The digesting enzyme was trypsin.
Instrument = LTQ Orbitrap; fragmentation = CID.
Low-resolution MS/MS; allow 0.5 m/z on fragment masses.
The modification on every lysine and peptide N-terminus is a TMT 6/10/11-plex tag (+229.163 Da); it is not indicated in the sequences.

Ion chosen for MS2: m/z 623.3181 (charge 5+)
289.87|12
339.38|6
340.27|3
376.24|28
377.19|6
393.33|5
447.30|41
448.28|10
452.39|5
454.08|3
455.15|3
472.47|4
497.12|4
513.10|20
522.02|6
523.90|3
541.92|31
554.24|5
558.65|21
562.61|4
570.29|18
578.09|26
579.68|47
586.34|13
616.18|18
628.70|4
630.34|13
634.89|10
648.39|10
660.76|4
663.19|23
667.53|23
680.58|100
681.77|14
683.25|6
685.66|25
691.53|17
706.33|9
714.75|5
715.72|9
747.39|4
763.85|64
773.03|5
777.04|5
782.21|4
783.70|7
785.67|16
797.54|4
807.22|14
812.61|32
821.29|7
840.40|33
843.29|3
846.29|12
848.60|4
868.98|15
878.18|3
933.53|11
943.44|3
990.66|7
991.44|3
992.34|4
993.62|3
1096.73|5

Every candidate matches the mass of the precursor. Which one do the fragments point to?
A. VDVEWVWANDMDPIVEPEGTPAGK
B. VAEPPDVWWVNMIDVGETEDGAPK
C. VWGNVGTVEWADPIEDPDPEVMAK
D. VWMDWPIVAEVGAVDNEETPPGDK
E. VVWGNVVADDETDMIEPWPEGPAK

Answer: C
Matched ions (b and y): 1 for A, 2 for B, 13 for C, 3 for D and 3 for E.

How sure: high, 99%
Explained peaks:
  289.87 y3 2+
  339.38 y4 2+
  376.24 y1
  377.19 y1 M+1
  447.30 y2
  448.28 y2 M+1
  452.39 y6 2+
  554.24 b3-H2O
  578.09 y3
  680.58 y10 2+
  785.67 y12 2+ or b5
  943.44 b7